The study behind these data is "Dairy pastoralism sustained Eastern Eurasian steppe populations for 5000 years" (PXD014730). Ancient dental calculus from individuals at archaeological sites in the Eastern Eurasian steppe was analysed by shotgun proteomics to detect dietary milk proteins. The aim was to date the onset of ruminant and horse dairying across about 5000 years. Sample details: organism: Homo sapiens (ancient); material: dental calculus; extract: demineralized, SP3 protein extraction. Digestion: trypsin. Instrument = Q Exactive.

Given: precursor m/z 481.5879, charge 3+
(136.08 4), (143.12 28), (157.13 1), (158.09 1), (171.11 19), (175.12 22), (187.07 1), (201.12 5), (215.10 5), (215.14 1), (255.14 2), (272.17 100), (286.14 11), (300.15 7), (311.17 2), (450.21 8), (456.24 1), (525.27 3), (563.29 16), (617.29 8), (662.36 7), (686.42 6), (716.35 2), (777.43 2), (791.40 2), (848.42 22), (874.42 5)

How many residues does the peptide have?
14 amino acid residues.

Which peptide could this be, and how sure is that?
AVVDAISAVETDPR
Probability correct: 99%

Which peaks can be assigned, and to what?
272.17 y2
143.12 a2
175.12 y1
171.11 b2
286.14 int. VDA
617.29 y5
300.15 int. DAI
874.42 y8
215.10 int. VD
201.12 int. IS
716.35 y6
255.14 y2-17
187.07 int. DA
456.24 b5
158.09 y1-17